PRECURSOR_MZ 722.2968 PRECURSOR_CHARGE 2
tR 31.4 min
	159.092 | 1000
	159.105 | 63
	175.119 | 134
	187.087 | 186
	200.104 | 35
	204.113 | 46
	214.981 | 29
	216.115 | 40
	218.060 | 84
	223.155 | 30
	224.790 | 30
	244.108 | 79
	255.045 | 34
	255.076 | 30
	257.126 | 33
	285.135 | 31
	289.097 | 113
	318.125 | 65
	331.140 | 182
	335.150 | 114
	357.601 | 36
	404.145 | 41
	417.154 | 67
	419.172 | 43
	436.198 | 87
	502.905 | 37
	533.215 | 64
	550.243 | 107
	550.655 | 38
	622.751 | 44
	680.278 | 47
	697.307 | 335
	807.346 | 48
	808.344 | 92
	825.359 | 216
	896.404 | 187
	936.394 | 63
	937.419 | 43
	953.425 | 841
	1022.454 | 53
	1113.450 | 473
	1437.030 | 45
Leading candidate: SGWC(+57.02)GAQFNTC(+57.02)R
Confidence: 99%
PTMs: carbamidomethylation on C4 and carbamidomethylation on C11
Formula: C59H86N20O19S2
Theoretical neutral mass: 1442.5820 Da
Matched intensity: 84%
Bond coverage: 9 of 11
From protein: DUF7707 domain-containing protein (MMYC01_202339, A0A175WFM6)
Neutral mass: 1442.579 Da
Residues the ladder does not order: S1-W3
Peak assignments: 175.119: y1 | 335.150: y2 | 436.198: y3 | 550.243: y4 | 697.307: y5 | 825.359: y6 | 896.404: y7 | 953.425: y8 | 1113.450: y9 | 331.140: b3 | 318.125: y2-17 | 419.172: y3-17 | 533.215: y4-17 | 680.278: y5-17 | 808.344: y6-17 | 936.394: y8-17 | 200.104: internal AQ | 216.115: internal GW-28 | 218.060: internal C(+57.02)G | 244.108: internal GW | 257.126: internal GAQ | 289.097: internal C(+57.02)GA | 417.154: internal C(+57.02)GAQ | 159.092: imm. W

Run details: Sample: Madurella mycetomatis. The sample: strain: MM55; material: mycelia; treatment: iron limitation; time: 7 days; medium: iron-deplete yeast nitrogen base with glucose and glutamine, pH 6.5; extract: SDS lysate, FASP tryptic digest. The proteins had been digested by trypsin. Precursors were fragmented using HCD; instrument: Q Exactive.